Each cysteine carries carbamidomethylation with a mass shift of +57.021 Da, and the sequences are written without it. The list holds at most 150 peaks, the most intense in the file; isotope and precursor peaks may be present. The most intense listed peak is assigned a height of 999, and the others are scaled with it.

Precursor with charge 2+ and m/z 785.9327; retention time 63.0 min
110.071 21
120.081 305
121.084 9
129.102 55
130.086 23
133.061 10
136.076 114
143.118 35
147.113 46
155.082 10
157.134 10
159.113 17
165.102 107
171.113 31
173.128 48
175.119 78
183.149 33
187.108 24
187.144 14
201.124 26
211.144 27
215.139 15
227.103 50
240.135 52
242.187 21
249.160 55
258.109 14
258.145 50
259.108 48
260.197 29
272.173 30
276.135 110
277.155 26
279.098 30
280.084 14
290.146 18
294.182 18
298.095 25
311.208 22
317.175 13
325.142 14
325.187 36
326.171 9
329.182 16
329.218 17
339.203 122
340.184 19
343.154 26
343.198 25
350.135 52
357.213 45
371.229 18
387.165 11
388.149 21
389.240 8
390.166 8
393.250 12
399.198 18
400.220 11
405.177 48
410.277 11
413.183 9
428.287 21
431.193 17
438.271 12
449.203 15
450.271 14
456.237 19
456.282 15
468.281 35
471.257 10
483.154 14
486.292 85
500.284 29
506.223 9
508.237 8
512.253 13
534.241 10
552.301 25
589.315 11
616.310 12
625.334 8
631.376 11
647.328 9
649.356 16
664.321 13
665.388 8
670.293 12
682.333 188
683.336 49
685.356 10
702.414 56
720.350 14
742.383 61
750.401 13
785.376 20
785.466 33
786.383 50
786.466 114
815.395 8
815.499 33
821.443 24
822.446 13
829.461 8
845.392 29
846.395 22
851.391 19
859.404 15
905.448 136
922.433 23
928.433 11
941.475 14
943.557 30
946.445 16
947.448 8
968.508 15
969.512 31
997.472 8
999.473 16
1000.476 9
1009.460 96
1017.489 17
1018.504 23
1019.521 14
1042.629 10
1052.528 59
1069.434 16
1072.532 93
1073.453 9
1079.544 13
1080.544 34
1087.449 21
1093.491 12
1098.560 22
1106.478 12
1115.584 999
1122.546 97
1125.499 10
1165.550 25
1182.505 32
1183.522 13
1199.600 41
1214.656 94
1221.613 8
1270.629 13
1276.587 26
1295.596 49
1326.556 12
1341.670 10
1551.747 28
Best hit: GISVVPIYGGQPIDR
How sure: very strong
Formula: C71H115N19O21; Share of listed intensity explained: 35%; Bonds covered: 9 of 14; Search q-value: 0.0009; Residues the ladder does not order: G1-I2, P6-I7, G9-Q11, P12-I13
Peak assignments: 1115.584: y10, 905.448: y8, 339.203: b4-H2O, 136.076: immonium Y, 1214.656: y11, 175.119: y1, 742.383: y7, 240.135: b3-H2O, 258.145: b3, 357.213: b4, 143.118: a2, 171.113: b2, 500.284: y4, 1098.560: y10-NH3, 428.287: a5, 290.146: y2, 329.218: a4, 456.282: b5, 616.310: internal-PIYGGQ, 438.271: b5-H2O, 326.171: internal-PID

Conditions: Digestion protease: trypsin. Instrument | Orbitrap Exploris 480.